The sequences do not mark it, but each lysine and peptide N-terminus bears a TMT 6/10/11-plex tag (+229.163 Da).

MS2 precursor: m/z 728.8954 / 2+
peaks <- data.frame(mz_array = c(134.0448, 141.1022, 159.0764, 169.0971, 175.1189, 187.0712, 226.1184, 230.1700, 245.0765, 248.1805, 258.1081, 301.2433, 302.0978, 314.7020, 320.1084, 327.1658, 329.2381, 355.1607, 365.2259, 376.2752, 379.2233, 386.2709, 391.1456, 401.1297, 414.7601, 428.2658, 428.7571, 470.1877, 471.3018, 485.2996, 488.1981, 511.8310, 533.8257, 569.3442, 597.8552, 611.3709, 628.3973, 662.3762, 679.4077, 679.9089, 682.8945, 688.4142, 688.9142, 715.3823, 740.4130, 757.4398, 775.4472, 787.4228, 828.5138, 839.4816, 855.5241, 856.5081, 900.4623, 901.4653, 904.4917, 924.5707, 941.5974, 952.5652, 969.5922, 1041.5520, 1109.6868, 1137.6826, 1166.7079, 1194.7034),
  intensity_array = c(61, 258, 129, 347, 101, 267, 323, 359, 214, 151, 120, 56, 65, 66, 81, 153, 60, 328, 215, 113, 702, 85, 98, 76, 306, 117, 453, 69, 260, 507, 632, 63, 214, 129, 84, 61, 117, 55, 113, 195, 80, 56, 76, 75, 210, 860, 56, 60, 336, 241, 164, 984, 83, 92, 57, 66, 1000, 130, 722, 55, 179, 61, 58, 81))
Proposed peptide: RLEEVIPAGED
Confidence: very strong
Runners-up: none close
Modified residues: only the fixed ones
Chemical formula: C60[13C]4H106N15[15N]O22
Monoisotopic mass: 1455.7772 Da
Precursor mass error: -0.7 ppm
Share of listed intensity explained: 73%
Protein: Trafficking protein particle complex subunit (Bet3, Q9VSY8)
Residues: 168-178
Protein's organism: Drosophila melanogaster
Residues whose order the peaks leave open: L2-E3
Annotation: 941.5974 a6; 856.5081 b5; 757.4398 b4; 969.5922 b6; 488.1981 y5; 485.2996 b6++; 428.7571 b5++; 230.1700 intact tag; 169.0971 PA internal; 828.5138 a5; 355.1607 PAGE internal; 226.1184 PAG internal; 187.0712 GE internal; 141.1022 PA-CO internal; 839.4816 b5-NH3; 533.8257 b7++; 245.0765 y2-H2O; 740.4130 b4-NH3; 1109.6868 a8; 952.5652 b6-NH3; 569.3442 b8++; 159.0764 GE-CO internal; 258.1081 AGE internal; 628.3973 b3; 391.1456 y4; 386.2709 b1; 597.8552 b9++; 320.1084 y3; 1194.7034 b9; 470.1877 y5-H2O; 302.0978 y3-H2O; 134.0448 y1; 611.3709 b3-NH3; 1137.6826 b8; 1166.7079 a9; 662.3762 b10++

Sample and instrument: Source species: Drosophila melanogaster. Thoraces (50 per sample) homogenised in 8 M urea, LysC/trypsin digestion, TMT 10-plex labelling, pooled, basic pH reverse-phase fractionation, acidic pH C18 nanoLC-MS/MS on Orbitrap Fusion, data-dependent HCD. Sample conditions: run type: fraction series; strain: w1118; material: thorax (skeletal muscle), male; mixed conditions: age 1 week and 8 weeks; fraction: 7. Peptides were produced with trypsin as the protease. Recorded with HCD fragmentation (instrument: Orbitrap Fusion).